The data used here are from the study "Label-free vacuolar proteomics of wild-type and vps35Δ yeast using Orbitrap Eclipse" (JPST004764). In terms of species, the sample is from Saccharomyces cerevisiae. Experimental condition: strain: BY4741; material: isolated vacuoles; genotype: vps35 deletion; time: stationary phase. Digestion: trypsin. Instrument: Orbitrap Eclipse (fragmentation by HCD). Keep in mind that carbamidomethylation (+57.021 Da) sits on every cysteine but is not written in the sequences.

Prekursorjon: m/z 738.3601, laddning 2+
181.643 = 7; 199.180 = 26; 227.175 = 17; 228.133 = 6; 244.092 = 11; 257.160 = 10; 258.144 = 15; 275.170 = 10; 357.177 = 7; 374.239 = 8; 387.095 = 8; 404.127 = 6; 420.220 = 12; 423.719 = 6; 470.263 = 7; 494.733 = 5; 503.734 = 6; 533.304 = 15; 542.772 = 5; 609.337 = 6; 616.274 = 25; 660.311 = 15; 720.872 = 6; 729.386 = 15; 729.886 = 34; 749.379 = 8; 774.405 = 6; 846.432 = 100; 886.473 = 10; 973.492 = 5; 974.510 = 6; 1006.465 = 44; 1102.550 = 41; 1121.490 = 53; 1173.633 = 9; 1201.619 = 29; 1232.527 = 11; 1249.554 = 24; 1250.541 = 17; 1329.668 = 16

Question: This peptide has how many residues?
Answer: 13 amino acid residues.

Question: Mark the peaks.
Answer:
  420.22 y_4
  533.30 y_5
  749.38 y_7
  846.43 y_8
  423.72 y_8++
  1006.47 y_9
  503.73 y_9++
  1121.49 y_10
  1249.55 y_11
  227.18 b_2
  470.26 b_4
  494.73 y_9-H2O++
  1232.53 y_11-NH3
  616.27 y_11-H2O++
  199.18 a_2
  244.09 internal QD
  357.18 internal LQD

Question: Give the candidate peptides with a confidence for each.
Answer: LLQDCPSELSSAR
Estimated confidence: 99%
Further peaks fit a co-eluting peptide: QYRPDIISEVQK (2+, m/z 738.40): y_2 275.17, y_3 374.24, b_5 660.31, b_7 886.47, b_9 1102.55, b_10 1201.62